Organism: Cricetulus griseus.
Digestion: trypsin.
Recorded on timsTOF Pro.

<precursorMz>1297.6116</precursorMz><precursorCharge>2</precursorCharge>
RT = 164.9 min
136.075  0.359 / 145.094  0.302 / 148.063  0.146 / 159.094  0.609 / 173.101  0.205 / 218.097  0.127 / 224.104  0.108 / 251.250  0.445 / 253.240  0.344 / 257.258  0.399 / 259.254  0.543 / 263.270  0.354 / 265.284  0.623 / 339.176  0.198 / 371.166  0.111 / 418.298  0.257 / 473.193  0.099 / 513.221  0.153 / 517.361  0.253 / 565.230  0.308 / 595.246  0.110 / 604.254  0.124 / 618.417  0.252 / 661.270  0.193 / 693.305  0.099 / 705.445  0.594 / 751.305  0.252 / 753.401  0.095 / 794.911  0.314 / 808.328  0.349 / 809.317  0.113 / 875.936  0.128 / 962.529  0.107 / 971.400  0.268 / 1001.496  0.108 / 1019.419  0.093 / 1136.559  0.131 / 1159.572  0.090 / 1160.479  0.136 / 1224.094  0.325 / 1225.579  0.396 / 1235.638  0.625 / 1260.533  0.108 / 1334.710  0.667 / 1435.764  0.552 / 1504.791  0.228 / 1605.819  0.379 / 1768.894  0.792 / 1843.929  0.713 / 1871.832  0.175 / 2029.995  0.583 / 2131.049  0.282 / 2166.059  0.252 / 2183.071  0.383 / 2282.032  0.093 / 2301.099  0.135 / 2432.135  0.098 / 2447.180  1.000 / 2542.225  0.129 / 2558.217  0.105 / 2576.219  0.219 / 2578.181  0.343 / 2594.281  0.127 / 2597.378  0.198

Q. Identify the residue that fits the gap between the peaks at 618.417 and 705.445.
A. Peak-to-peak difference 87.028; matches serine (S), residue mass 87.032.

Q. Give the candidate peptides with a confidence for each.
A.
- (tmtpro)-LVTSPC(cam)C(cam)IVTSTYGWTANME 99%

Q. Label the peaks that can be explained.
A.
136.075 Y immonium
148.063 y1
159.094 W immonium
418.298 b1
517.361 b2
565.230 y5
618.417 b3
705.445 b4
751.305 y6
808.328 y7
962.529 b6
971.400 y8
1235.638 b8
1260.533 y11
1334.710 b9
1435.764 b10
1504.791 b11-18
1605.819 b12-18
1768.894 b13-18
1843.929 b14
2029.995 b15
2131.049 b16
2447.180 b19

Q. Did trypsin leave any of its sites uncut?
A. No.

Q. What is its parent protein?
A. Heat shock protein HSP 90-alpha (HSP90AA1, P46633), residues 593 to 612 (shared; other genes: 2).

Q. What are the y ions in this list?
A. y1, y5, y6, y7, y8 and y11.